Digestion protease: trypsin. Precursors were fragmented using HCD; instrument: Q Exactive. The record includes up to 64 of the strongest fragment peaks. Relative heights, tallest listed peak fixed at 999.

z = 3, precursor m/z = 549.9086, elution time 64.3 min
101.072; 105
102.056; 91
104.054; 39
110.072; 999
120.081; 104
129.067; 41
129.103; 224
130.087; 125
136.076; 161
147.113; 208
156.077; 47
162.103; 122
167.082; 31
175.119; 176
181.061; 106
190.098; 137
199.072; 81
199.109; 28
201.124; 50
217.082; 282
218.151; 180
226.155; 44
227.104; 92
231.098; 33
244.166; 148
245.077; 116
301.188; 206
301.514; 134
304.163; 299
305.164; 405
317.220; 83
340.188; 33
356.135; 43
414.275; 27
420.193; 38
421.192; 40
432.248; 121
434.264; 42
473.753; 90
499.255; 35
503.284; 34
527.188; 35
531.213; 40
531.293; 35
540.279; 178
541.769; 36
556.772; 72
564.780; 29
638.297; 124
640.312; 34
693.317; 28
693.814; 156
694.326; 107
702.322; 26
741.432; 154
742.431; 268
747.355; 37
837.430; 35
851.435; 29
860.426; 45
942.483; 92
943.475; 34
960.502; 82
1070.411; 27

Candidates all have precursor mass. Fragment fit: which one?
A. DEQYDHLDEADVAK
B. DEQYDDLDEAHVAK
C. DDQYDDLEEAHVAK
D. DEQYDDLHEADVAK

DEQYDHLDEADVAK, candidate A.

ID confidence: 99%
What each peak is: 101.072 -> imm. Q, 102.056 -> imm. E, 110.072 -> imm. H, 129.103 -> y1-H2O, 130.087 -> y1-NH3, 136.076 -> imm. Y, 147.113 -> y1, 201.124 -> y2-NH3, 217.082 -> a2, 218.151 -> y2, 245.077 -> b2, 317.220 -> y3, 432.248 -> y4, 499.255 -> y9++, 503.284 -> y5, 556.772 -> y10++, 638.297 -> y11++, 693.317 -> y12-H2O++, 693.814 -> y12-NH3++, 702.322 -> y12++, 747.355 -> y7, 860.426 -> y8